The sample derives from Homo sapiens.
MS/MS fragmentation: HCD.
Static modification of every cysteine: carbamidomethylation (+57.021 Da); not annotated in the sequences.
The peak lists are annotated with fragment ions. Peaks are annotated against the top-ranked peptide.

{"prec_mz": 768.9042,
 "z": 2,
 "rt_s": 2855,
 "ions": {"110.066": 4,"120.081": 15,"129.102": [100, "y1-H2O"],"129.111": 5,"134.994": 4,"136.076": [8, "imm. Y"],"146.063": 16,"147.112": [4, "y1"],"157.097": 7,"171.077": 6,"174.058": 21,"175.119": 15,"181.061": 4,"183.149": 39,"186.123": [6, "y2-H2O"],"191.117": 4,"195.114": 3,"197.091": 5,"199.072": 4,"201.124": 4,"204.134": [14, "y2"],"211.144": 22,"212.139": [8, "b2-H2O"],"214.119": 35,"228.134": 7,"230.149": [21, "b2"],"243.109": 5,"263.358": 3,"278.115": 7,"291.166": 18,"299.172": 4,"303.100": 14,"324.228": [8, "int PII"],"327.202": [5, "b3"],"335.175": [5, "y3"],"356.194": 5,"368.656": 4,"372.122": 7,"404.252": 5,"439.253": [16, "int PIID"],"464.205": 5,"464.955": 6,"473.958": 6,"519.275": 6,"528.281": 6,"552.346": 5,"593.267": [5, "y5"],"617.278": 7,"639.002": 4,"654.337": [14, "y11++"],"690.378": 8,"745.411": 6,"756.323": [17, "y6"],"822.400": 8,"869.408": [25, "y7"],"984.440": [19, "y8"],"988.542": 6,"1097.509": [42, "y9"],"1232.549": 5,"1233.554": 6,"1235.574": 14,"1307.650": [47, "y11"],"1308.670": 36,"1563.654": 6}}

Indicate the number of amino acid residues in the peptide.
Peptide length = 13 residues.

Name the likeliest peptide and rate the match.
TKPIIDLYEEMGK, 99%

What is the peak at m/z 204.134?
The peak at m/z 204.134 is y2: the last 2 residues (GK), charge 1+.

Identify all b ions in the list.
b2 and b3.

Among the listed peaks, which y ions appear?
y1, y2, y3, y5, y6, y7, y8, y9 and y11.